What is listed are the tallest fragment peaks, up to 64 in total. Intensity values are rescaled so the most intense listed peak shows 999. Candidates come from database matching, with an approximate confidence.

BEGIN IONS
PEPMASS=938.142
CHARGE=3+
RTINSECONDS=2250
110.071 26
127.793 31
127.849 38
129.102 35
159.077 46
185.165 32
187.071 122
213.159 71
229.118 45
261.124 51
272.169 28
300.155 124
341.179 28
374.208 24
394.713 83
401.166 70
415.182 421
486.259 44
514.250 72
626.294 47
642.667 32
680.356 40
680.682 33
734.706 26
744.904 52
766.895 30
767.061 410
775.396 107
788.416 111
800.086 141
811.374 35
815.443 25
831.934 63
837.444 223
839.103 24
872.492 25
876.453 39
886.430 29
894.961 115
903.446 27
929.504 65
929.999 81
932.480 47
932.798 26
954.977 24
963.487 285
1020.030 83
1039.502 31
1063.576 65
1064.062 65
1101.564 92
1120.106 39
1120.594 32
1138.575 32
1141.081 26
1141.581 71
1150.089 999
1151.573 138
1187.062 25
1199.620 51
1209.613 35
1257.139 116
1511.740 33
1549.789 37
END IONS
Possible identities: {"DAIDVPYLHDGQPYVLIDTAGMRPR": 0.99}
Modifications: none
Elemental formula: C125H194N34O38S
Matched intensity: 64%
Organism: Akkermansia muciniphila
Measured neutral mass: 2811.404 Da
Annotation: 110.071 (H immonium); 159.077 (a2); 185.165 (int VL-CO); 187.071 (b2); 213.159 (int VL); 229.118 (int ID); 261.124 (int PY); 272.169 (y2); 300.155 (b3); 374.208 (int PYL); 394.713 (y7^2); 415.182 (b4); 486.259 (a5); 514.250 (b5); 626.294 (int PYLHD); 744.904 (y13^2); 788.416 (y7); 837.444 (y15^2); 894.961 (y16^2); 903.446 (y8); 954.977 (y17-NH3^2); 963.487 (y17^2); 1020.030 (y18^2); 1101.564 (y19^2); 1141.081 (y20-H2O^2); 1141.581 (y20-NH3^2); 1150.089 (y20^2); 1199.620 (y21^2); 1257.139 (y22^2)

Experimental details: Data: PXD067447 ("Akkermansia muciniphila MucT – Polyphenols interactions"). Source organism: Akkermansia muciniphila ATCC BAA-835. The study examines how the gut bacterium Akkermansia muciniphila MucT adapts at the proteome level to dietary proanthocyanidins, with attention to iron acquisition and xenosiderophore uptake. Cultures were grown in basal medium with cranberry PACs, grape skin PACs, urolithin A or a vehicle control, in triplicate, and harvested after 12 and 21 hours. Sample details: strain: MucT (ATCC BAA-835); material: cells; medium: basal medium; treatment: vehicle control; time: 12 h. The sample was digested using trypsin. Acquisition details: instrument Orbitrap Exploris 480, fragmentation HCD.